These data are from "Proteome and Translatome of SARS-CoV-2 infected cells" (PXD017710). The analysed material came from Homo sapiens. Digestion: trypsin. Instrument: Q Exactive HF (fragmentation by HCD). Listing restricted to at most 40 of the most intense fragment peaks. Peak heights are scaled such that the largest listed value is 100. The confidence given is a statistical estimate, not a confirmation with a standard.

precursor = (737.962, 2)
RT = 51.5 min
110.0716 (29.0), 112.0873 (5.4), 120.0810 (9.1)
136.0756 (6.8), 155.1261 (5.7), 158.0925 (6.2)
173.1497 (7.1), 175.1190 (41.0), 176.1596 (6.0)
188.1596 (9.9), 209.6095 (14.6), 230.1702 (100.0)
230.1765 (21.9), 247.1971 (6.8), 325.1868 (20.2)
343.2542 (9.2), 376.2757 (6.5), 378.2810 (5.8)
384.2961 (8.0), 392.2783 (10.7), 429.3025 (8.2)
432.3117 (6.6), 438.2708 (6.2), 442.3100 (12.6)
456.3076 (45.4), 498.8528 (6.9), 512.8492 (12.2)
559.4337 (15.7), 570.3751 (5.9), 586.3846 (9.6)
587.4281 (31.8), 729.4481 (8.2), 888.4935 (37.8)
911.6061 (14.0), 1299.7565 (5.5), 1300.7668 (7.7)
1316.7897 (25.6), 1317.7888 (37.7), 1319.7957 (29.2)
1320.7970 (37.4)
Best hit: (+229.16)-K(+229.16)PVQIFER
Estimated confidence: 98%
Molecular formula: C63[13C]8H117N15[15N]2O16; Share of listed intensity explained: 52%; Species: Homo sapiens
Peak assignments: {"y1": 175.1190, "y7": 888.4935, "b1": 587.4281, "b4": 911.6061, "b4^2": 456.3076, "b5^2": 512.8492, "b6^2": 586.3846, "y1-17": 158.0925, "a1": 559.4337, "prec-17^2": 729.4481, "internal PVQ": 325.1868, "internal PVQI": 438.2708, "imm. R-17": 112.0873, "imm. F": 120.0810, "tag ion": 230.1702}